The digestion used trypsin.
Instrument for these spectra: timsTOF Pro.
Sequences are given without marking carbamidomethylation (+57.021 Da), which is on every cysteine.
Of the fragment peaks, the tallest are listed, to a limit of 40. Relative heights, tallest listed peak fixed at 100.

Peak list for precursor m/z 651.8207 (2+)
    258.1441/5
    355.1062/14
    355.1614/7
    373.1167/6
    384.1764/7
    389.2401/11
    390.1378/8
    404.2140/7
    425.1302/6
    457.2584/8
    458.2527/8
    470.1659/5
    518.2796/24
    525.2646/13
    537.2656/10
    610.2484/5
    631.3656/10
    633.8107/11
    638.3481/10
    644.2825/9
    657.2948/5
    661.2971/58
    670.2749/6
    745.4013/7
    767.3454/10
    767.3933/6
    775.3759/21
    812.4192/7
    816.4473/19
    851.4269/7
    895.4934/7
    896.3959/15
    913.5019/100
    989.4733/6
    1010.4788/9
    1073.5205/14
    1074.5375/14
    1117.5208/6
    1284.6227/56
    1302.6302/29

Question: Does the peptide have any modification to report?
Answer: No reportable modification.

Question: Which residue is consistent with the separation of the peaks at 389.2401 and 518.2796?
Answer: gap=129.0395; residue=glutamate (E); residue mass=129.0426

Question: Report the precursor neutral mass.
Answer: 1301.627 Da, from (m/z − 1.00728) × 2.

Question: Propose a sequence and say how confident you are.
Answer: QTCPANIEIEK, very strong

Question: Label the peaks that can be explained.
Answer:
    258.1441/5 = y2-H2O
    355.1062/14 = none
    355.1614/7 = none
    373.1167/6 = b3-NH3
    384.1764/7 = none
    389.2401/11 = y3
    390.1378/8 = b3
    404.2140/7 = none
    425.1302/6 = none
    457.2584/8 = y8^2
    458.2527/8 = none
    470.1659/5 = b4-NH3
    518.2796/24 = y4
    525.2646/13 = int. PANIE
    537.2656/10 = y9^2
    610.2484/5 = none
    631.3656/10 = y5
    633.8107/11 = none
    638.3481/10 = int. PANIEI
    644.2825/9 = none
    657.2948/5 = none
    661.2971/58 = none
    670.2749/6 = none
    745.4013/7 = y6
    767.3454/10 = b7-H2O
    767.3933/6 = none
    775.3759/21 = none
    812.4192/7 = none
    816.4473/19 = y7
    851.4269/7 = none
    895.4934/7 = y8-H2O
    896.3959/15 = b8-H2O
    913.5019/100 = y8
    989.4733/6 = none
    1010.4788/9 = b9-NH3
    1073.5205/14 = y9
    1074.5375/14 = none
    1117.5208/6 = none
    1284.6227/56 = none
    1302.6302/29 = precursor

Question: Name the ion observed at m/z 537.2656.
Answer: The peak at m/z 537.2656 is assigned to y9^2, which represents the last 9 residues (CPANIEIEK), charge 2+.